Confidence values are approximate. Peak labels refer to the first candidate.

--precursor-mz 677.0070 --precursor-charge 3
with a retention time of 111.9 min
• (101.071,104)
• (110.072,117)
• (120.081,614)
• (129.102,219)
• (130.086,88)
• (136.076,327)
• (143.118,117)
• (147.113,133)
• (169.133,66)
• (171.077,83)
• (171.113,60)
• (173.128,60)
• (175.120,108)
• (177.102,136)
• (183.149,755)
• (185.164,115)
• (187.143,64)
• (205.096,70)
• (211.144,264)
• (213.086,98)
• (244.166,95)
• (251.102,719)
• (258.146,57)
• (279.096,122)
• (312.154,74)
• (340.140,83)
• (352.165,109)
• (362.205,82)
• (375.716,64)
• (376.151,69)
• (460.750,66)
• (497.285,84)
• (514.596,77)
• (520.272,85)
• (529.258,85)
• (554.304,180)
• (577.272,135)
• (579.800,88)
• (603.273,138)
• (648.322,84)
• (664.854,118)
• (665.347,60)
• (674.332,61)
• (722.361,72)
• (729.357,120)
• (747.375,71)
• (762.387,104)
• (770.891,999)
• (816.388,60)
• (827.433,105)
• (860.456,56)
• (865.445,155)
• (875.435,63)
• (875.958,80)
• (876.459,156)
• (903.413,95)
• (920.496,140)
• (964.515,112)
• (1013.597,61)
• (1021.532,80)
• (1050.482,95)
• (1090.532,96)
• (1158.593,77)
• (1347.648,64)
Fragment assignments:
- 770.891: y14^2
- 183.149: internal PL-28
- 251.102: a2
- 136.076: imm(Y)
- 211.144: internal PL
- 129.102: y1-18
- 876.459: y16^2 isotope
- 865.445: y8
- 577.272: internal PDVAH[Carbamidomethyl]
- 147.113: y1
- 279.096: b2
- 664.854: y12^2
- 110.072: imm(H)
- 143.118: internal VA-28
- 964.515: y9
- 827.433: y15^2
- 101.071: imm(Q)
- 762.387: y14-17^2
- 213.086: internal PD
- 579.800: y10^2
- 130.086: y1-17
- 520.272: y5
- 362.205: y3
- 875.958: y16^2
- 1158.593: y10
- 312.154: internal PDV
- 722.361: y13^2
- 747.375: y7-17
- 376.151: b3
- 171.113: internal VA
- 258.146: y2-17
Interpretation: DYPLPDVAH[Carbamidomethyl]VTMLSASQK
Confidence: 70%
Alternatives: none
Observed mass: 2027.999 Da

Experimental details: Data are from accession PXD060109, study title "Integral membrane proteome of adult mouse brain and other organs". Sample source (organism): Mus musculus. Sample details: genotype: wild type; material: bladder; extract: integral membrane fraction (carbonate-extracted); time: adult. Proteins were proteolysed with trypsin.